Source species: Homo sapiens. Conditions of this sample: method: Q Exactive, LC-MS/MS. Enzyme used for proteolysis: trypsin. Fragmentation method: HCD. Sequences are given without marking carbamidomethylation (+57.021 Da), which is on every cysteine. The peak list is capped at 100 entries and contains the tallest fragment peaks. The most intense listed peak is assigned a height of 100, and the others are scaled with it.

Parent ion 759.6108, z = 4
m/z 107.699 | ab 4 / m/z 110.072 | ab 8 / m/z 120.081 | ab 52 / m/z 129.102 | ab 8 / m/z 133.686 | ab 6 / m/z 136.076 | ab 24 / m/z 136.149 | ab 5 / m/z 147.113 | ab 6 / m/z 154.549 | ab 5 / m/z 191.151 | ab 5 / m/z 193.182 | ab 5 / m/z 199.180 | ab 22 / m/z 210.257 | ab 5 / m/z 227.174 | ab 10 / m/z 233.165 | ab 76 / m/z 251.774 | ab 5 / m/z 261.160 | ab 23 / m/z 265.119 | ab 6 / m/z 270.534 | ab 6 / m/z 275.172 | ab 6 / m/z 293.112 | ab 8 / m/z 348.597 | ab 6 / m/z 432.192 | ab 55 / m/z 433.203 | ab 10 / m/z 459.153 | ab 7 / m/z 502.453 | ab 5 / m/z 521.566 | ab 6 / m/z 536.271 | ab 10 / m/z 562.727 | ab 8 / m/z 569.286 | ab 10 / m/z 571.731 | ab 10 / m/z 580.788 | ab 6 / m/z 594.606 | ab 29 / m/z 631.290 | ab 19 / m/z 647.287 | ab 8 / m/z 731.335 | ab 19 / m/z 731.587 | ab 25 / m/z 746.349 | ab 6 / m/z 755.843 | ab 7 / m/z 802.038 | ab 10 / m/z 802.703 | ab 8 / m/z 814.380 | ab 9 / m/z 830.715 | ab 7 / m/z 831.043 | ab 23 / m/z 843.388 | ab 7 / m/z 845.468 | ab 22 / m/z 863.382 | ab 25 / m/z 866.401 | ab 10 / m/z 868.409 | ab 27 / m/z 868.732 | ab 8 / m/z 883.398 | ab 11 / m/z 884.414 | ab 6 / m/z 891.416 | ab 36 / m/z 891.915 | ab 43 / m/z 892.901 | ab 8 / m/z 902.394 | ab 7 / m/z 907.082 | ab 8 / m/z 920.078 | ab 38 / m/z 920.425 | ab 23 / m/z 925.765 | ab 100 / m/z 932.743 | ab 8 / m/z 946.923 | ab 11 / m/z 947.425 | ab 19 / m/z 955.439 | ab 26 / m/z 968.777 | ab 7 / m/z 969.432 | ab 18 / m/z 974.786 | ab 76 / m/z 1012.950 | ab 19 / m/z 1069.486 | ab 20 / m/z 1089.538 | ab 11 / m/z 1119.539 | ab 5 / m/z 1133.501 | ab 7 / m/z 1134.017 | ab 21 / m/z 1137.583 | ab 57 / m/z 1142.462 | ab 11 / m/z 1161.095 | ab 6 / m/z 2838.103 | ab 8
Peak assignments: 147.113 [y1 +K], 814.380 [y13 2+], 891.416 [y15 2+ +PG], 594.606 [y15 3+], 955.439 [y16 2+ +Q], 1012.950 [y17 2+ +D], 1069.486 [y18 2+ +L], 830.715 [y21 3+ +SHQ], 868.409 [y22 3+ +L], 925.765 [y24 3+ +GD], 974.786 [y25 3+ +F], 731.335 [y25 4+], 261.160 [b2 +IF], 433.203 [b4 +GD], 129.102 [y1-H2O], 946.923 [y16-NH3 2+], 233.165 [a2], 110.072 [Imm-H], 120.081 [Imm-F], 731.587 [y25 4+ isotope], 891.915 [y15 2+ isotope], 947.425 [y16-NH3 2+ isotope]
Assignment: IFGDLSHQLDQPGHSDEQRERENEAK, 0.90
PTMs: none | Calculated monoisotopic mass: 3034.4129 Da | Precursor mass error: +0.4 ppm | Explained intensity: 50% | Bonds covered: 10 of 25 | From protein: Bridging integrator 3 (BIN3, Q9NQY0) | Location: 215-240 | Measured neutral mass: 3034.414 Da | Order not shown by the fragments: G3-D4, S6-Q8, P12-G13, H14-A25